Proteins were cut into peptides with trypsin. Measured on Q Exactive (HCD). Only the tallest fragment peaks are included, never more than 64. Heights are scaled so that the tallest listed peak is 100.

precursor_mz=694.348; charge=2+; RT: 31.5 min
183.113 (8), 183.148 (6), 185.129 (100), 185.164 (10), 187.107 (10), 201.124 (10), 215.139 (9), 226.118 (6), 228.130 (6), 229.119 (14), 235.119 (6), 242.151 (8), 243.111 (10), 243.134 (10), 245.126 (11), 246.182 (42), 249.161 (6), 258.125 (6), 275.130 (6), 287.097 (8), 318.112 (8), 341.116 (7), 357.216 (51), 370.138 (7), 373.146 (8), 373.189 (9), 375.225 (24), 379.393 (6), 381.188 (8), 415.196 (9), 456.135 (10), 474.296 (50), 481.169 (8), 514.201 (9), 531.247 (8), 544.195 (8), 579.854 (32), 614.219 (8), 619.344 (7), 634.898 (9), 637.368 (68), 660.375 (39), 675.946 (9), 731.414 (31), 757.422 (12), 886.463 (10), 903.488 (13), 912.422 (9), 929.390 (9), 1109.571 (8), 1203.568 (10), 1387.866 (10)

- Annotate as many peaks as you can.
  246.182 → y2
375.225 → y3
474.296 → y4
660.375 → y5
731.414 → y6
1203.568 → y11
185.129 → b2
357.216 → y3-H2O
201.124 → internal VE-CO
229.119 → internal VE
258.125 → internal AW

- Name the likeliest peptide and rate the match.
  IAADNGDAWVEVK
ID confidence: 99%
Close rivals: none

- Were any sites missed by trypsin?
  No missed sites.

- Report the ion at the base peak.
  m/z: 185.129 | Ion: b2 | Description: the first 2 residues (IA), charge 1+